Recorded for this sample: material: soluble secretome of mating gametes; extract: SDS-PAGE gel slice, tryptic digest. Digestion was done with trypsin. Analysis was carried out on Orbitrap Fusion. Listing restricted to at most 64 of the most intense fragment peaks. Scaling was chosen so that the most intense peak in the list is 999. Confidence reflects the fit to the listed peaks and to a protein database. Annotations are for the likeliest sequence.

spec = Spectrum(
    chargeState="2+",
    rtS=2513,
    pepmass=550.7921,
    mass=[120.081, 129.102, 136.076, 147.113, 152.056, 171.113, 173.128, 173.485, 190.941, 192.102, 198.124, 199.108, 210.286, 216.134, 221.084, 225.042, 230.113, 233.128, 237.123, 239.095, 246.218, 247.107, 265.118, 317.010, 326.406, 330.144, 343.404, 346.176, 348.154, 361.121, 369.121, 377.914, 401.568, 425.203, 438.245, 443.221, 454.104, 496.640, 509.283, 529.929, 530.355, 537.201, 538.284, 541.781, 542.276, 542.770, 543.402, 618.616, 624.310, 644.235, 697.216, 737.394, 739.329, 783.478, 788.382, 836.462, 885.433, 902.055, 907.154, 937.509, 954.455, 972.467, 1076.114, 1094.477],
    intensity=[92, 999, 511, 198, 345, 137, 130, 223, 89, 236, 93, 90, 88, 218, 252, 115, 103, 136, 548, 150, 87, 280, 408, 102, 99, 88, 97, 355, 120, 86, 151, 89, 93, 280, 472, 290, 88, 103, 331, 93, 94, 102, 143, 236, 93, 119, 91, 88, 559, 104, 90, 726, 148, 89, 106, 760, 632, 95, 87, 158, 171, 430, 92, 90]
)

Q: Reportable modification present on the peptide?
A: Nope.

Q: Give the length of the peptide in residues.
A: Its length is 10 residues.

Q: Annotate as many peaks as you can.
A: 147.113 y1, 438.245 y4, 509.283 y5, 624.310 y6, 737.394 y7, 836.462 y8, 937.509 y9, 265.118 b2, 129.102 y1-H2O, 247.107 b2-H2O, 346.176 b3-H2O, 237.123 a2, 541.781 p-H2O²⁺, 542.276 p-NH3²⁺, 136.076 imm Y

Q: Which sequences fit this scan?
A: YTVLDAPGHK [0.99]
Likely interfering peptide: KSPYSLYDK (2+, m/z 550.79): 216.134 b2, 425.203 y3, 538.284 y4, 788.382 y6, 885.433 y7, 954.455 b8, 972.467 y8